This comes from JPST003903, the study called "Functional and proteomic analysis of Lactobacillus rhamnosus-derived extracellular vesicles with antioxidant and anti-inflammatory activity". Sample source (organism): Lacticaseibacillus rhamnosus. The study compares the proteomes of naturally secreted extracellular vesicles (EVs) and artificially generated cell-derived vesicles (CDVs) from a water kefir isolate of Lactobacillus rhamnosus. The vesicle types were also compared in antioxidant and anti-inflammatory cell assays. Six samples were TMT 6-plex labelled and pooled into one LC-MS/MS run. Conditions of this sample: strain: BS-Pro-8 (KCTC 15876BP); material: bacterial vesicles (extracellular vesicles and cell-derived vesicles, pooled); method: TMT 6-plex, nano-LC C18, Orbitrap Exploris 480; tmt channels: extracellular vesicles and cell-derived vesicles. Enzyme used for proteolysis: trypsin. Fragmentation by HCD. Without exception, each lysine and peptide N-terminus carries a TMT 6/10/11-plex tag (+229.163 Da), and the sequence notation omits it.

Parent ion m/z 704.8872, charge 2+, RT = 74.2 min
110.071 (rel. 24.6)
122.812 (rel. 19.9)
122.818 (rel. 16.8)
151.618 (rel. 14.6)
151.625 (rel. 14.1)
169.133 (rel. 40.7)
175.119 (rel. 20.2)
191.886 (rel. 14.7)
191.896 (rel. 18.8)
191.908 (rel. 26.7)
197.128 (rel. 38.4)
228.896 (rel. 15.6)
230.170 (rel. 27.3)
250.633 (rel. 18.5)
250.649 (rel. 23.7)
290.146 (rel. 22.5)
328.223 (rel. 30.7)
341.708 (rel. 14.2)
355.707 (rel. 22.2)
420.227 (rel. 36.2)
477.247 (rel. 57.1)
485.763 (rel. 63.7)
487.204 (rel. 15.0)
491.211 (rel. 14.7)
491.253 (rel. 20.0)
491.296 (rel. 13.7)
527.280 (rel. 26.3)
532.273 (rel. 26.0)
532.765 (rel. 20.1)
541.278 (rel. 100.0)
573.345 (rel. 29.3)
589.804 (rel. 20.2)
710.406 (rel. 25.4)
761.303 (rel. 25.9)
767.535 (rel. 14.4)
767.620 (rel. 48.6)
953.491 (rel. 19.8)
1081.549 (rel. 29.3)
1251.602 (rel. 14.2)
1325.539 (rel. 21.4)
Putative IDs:
- ELTHENQPVL (0.99)
Molecular formula: C59[13C]4H102N15[15N]O20
Calculated mass: 1407.7561 Da
Precursor error: +2.7 ppm
Bond coverage: 6 of 9
Organism: Lacticaseibacillus rhamnosus
Observed mass: 1407.760 Da
Fragment ions: 110.071 immonium H; 230.170 cleaved tag; 328.223 y3; 420.227 b5^2; 477.247 b6^2; 532.273 b7-H2O^2; 532.765 b7-NH3^2; 541.278 b7^2; 573.345 b3; 589.804 b8^2; 710.406 b4; 953.491 b6; 1081.549 b7